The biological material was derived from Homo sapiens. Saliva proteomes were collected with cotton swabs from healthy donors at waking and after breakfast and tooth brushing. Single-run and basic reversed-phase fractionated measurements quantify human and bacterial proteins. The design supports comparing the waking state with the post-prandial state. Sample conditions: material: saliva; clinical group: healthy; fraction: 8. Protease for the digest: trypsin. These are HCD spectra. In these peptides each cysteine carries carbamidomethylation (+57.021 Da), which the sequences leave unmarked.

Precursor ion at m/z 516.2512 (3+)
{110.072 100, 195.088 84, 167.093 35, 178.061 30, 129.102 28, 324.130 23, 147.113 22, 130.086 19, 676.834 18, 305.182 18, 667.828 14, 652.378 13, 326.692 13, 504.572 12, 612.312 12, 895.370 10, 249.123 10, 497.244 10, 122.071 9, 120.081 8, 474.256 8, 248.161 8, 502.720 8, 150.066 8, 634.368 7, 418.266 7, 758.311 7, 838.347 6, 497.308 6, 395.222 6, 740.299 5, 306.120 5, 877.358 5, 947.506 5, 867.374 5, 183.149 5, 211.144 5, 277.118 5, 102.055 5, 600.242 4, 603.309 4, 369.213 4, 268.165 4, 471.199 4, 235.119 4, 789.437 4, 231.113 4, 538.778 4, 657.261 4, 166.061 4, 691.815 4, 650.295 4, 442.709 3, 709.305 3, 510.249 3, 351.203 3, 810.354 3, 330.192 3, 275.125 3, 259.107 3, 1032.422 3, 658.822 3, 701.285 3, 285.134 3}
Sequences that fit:
- GHEFEGTHHPLGTK (firm, 99%)
Modified residues: none
Precursor mass error: -0.4 ppm
Cleavages seen: 13 of 13
From protein: SAM and SH3 domain-containing protein 1 (SASH1, O94885)
Residues: 954-967
Organism: Homo sapiens
Observed mass: 1545.732 Da
Residues whose order the peaks leave open: none
Identified fragments: imm(E) 102.055, imm(H) 110.072, imm(F) 120.081, y(1)-18 129.102, y(1)-17 130.086, y(1) 147.113, a(2) 167.093, internal-PL-28 183.149, b(2) 195.088, internal-PL 211.144, internal-HP 235.119, y(2) 248.161, internal-EF-28 249.123, internal-EF-18 259.107, internal-PLG 268.165, internal-HH 275.125, internal-EF 277.118, y(3) 305.182, b(3)-18 306.120, b(3) 324.130, y(6)^2 326.692, internal-PLGT 369.213, y(7)^2 395.222, y(4) 418.266, b(4) 471.199, y(9)^2 474.256, y(13)^3 497.244, y(5)-18 497.308, p-18^3 510.249, y(10)^2 538.778, b(5) 600.242, y(11)-18^2 603.309, y(11)^2 612.312, y(6)-18 634.368, b(12)^2 650.295, y(6) 652.378, b(6) 657.261, y(12)-18^2 667.828, y(12)^2 676.834, b(13)-18^2 691.815, b(7)-18 740.299, b(7) 758.311, y(7) 789.437, a(8) 867.374, b(8)-18 877.358, b(8) 895.370, y(9) 947.506, b(9) 1032.422